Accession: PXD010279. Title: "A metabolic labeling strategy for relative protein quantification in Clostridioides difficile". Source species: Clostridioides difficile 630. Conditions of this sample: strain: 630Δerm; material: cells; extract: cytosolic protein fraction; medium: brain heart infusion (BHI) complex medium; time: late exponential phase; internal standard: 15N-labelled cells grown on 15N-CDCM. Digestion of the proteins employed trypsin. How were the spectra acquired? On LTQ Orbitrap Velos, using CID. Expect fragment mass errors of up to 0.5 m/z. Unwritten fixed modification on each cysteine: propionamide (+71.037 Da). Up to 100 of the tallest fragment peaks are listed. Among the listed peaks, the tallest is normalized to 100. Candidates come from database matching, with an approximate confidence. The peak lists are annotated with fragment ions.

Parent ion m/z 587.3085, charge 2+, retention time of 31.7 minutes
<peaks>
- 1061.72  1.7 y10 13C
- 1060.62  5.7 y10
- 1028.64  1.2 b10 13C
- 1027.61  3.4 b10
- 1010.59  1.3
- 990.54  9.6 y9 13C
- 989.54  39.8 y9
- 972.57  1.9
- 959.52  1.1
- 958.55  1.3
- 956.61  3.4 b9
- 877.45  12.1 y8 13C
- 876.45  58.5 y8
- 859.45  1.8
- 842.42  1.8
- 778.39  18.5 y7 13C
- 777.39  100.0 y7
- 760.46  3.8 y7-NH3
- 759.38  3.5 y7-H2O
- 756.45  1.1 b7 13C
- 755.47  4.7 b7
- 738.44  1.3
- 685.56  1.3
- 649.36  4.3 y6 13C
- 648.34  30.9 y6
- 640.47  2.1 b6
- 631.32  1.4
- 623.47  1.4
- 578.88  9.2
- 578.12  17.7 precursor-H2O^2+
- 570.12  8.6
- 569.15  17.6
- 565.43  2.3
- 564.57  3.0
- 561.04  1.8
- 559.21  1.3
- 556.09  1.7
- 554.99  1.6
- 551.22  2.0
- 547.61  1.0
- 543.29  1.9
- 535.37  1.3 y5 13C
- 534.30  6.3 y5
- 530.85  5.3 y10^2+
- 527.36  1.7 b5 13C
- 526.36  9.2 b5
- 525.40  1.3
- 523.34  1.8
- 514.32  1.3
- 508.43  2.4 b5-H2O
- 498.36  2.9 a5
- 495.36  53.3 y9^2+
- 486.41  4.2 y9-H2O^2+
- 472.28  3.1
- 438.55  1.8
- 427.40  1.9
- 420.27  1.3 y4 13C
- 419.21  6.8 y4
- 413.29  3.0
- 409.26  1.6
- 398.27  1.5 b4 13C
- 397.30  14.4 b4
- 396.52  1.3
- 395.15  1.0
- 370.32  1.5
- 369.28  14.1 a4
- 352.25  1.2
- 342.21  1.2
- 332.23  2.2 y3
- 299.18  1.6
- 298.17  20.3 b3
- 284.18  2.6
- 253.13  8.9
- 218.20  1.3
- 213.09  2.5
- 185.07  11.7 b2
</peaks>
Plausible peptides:
1. IALVENDSNAK	near certain, 99%
Theoretical neutral mass: 1172.6037 Da | Error: -1.1 ppm | Intensity explained: 82% | Backbone bonds with an ion: 10 of 10 | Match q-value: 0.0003 | Neutral mass: 1172.602 Da | Residues the ladder does not order: none